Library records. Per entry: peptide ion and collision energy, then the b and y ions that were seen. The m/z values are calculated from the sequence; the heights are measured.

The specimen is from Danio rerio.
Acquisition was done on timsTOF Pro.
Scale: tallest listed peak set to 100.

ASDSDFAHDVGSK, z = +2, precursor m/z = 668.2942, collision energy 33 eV
m/z 274.103 (I=58) b3
m/z 291.166 (I=62) y3
m/z 390.235 (I=27) y4
m/z 476.162 (I=11) b5
m/z 505.262 (I=46) y5
m/z 623.231 (I=39) b6
m/z 642.321 (I=70) y6
m/z 694.268 (I=20) b7
m/z 713.358 (I=30) y7
m/z 831.327 (I=100) b8
m/z 860.426 (I=13) y8
m/z 946.354 (I=30) b9
m/z 975.453 (I=38) y9
m/z 1045.422 (I=24) b10
m/z 1062.485 (I=42) y10
m/z 1102.444 (I=14) b11
m/z 1177.512 (I=38) y11

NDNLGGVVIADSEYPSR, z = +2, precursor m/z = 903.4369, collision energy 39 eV
m/z 230.077 (I=42) b2
m/z 344.120 (I=60) b3
m/z 359.204 (I=26) y3
m/z 457.204 (I=60) b4
m/z 522.267 (I=53) y4
m/z 571.247 (I=38) b6
m/z 651.310 (I=12) y5
m/z 670.315 (I=79) b7
m/z 738.342 (I=20) y6
m/z 769.384 (I=65) b8
m/z 853.369 (I=63) y7
m/z 882.468 (I=100) b9
m/z 924.406 (I=36) y8
m/z 1037.490 (I=37) y9
m/z 1068.532 (I=30) b11
m/z 1136.558 (I=28) y10
m/z 1235.627 (I=35) y11
m/z 1292.648 (I=58) y12
m/z 1349.670 (I=65) y13

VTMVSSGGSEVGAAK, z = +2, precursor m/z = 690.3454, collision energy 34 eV
m/z 218.150 (I=10) y2
m/z 289.187 (I=12) y3
m/z 332.164 (I=37) b3
m/z 346.208 (I=33) y4
m/z 431.232 (I=47) b4
m/z 445.277 (I=17) y5
m/z 518.264 (I=14) b5
m/z 574.320 (I=7) y6
m/z 605.296 (I=14) b6
m/z 661.352 (I=3) y7
m/z 662.318 (I=5) b7
m/z 718.373 (I=29) y8
m/z 719.339 (I=9) b8
m/z 775.394 (I=27) y9
m/z 806.371 (I=12) b9
m/z 862.427 (I=33) y10
m/z 935.414 (I=5) b10
m/z 949.458 (I=100) y11
m/z 1034.482 (I=12) b11
m/z 1048.527 (I=33) y12
m/z 1091.504 (I=12) b12
m/z 1162.541 (I=17) b13
m/z 1179.567 (I=13) y13
m/z 1280.615 (I=8) y14